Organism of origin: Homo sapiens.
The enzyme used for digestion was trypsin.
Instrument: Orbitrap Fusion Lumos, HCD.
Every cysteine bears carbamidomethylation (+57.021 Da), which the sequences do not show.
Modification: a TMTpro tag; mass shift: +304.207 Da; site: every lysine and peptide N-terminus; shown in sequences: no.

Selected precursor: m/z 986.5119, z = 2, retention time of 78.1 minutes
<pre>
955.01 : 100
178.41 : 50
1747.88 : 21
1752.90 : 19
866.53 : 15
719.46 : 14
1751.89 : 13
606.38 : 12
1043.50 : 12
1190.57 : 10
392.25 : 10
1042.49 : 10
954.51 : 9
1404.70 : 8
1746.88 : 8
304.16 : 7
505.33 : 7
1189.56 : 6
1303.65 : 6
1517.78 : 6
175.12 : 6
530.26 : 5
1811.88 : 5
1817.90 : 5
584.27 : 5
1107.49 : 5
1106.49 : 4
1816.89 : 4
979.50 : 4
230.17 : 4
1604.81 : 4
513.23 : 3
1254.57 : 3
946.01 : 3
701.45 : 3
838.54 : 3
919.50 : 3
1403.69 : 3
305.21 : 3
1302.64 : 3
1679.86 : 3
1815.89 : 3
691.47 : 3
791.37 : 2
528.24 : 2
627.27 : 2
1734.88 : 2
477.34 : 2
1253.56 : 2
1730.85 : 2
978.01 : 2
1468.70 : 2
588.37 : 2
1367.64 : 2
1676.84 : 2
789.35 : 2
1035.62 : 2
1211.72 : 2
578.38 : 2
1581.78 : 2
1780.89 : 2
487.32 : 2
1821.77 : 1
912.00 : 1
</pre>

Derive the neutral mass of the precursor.
Applying (m/z − 1.00728) × 2 yields 1971.009 Da.

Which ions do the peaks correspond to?
175.12 is y1; 304.16 is y2; 305.21 is tag ion; 392.25 is b1; 477.34 is a2; 487.32 is b2-H2O; 505.33 is b2; 513.23 is y4-NH3; 530.26 is y4; 578.38 is a3; 588.37 is b3-H2O; 606.38 is b3; 691.47 is a4; 701.45 is b4-H2O; 719.46 is b4; 791.37 is y6; 838.54 is a5; 866.53 is b5; 954.51 is p-CH4SO^2+; 978.01 is p-NH3^2+; 1042.49 is y9-CH4SO; 1043.50 is y9-CH4SO M+1; 1106.49 is y9; 1107.49 is y9 M+1; 1189.56 is y10-CH4SO; 1253.56 is y10; 1302.64 is y11-CH4SO; 1403.69 is y12-CH4SO; 1780.89 is b13-NH3

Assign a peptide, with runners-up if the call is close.
- SLTIFPAM(+15.99)FNPEER - 0.98

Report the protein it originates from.
Integrin alpha-5 (ITGA5, P08648), residues 498 to 511.